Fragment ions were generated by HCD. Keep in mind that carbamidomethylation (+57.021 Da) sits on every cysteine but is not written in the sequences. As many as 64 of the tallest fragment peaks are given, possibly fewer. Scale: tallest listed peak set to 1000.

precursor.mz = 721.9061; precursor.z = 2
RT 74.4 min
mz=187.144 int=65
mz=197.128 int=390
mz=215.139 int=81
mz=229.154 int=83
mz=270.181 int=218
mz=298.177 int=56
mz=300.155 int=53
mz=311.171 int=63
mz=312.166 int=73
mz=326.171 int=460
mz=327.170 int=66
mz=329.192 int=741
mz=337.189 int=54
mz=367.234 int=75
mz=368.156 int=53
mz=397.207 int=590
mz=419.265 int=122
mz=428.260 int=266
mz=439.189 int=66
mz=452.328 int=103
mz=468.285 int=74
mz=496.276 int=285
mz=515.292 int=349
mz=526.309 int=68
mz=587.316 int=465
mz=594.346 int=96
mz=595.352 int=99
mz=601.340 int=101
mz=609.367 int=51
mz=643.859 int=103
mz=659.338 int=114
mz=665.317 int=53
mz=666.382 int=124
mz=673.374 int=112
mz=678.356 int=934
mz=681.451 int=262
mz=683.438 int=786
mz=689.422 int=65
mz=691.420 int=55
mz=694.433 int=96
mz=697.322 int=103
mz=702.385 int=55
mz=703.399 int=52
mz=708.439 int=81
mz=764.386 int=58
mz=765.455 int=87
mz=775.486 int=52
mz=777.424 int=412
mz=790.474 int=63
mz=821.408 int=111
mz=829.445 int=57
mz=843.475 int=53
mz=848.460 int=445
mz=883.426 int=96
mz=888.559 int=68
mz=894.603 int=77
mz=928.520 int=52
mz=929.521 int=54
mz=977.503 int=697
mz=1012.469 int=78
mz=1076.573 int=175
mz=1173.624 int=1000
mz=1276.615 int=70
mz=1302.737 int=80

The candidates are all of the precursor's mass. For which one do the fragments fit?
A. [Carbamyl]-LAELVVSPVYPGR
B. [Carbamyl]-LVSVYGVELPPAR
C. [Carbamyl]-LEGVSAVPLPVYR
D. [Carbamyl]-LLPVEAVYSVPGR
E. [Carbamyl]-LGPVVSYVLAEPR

Answer: D
b and y ions that find a matching peak: 2 for A, 1 for B, 1 for C, 16 for D and 2 for E.

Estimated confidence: 99%
Fragment annotation: int(PV) = 197.128, b2 = 270.181, int(VEA) = 300.155, y3-17 = 312.166, int(PVE) = 326.171, y3 = 329.192, b3 = 367.234, int(PVEA) = 397.207, y4 = 428.260, int(PVEAV) = 496.276, y5 = 515.292, y11^2 = 587.316, y12^2 = 643.859, int(PVEAVY) = 659.338, b6 = 666.382, y6 = 678.356, b7 = 765.455, y7 = 777.424, y8 = 848.460, b8 = 928.520, b8 M+1 = 929.521, y9 = 977.503, y10 = 1076.573, y11 = 1173.624